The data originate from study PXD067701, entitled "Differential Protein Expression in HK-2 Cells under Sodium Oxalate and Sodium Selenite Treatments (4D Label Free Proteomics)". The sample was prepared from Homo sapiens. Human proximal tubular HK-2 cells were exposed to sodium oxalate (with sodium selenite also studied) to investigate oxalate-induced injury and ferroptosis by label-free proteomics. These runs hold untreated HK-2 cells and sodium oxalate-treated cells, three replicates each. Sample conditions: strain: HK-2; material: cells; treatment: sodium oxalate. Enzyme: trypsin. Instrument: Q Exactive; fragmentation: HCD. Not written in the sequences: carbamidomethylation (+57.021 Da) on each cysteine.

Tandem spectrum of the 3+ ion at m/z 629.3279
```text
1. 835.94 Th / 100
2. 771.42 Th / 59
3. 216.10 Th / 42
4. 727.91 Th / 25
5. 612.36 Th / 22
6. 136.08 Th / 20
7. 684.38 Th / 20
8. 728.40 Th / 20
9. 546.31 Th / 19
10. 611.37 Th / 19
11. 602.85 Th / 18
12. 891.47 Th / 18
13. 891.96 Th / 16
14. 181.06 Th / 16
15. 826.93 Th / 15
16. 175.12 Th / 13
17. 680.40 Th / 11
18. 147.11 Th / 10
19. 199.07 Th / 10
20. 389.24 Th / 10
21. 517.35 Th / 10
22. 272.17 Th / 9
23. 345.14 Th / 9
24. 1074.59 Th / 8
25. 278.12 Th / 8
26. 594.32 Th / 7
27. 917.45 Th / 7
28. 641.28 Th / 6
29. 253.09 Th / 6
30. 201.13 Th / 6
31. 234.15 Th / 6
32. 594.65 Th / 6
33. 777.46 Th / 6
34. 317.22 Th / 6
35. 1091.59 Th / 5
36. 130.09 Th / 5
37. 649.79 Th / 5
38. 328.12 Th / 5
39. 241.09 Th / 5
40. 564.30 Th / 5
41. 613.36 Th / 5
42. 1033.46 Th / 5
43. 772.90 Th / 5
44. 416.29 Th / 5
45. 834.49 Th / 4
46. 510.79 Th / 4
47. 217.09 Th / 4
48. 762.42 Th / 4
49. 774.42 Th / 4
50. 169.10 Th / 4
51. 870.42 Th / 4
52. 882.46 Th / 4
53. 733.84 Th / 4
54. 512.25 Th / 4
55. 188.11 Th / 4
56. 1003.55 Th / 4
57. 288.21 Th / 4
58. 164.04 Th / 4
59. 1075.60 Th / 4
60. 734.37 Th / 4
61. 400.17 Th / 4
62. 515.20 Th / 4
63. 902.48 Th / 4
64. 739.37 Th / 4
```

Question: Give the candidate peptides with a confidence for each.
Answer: SQESSYIATQYSLRPR (confidence 99%)

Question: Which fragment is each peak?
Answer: 835.94 (y14^2); 771.42 (y13^2); 216.10 (b2); 727.91 (y12^2); 136.08 (imm. Y); 684.38 (y11^2); 546.31 (y9^2); 611.37 (y5-17); 602.85 (y10^2); 826.93 (y14-18^2); 175.12 (y1); 199.07 (b2-17); 272.17 (y2); 345.14 (b3); 1074.59 (y9-17); 201.13 (int SL); 328.12 (b3-17); 510.79 (y8^2); 762.42 (y13-18^2); 188.11 (a2); 1003.55 (y8-17)

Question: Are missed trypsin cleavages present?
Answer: No missed sites.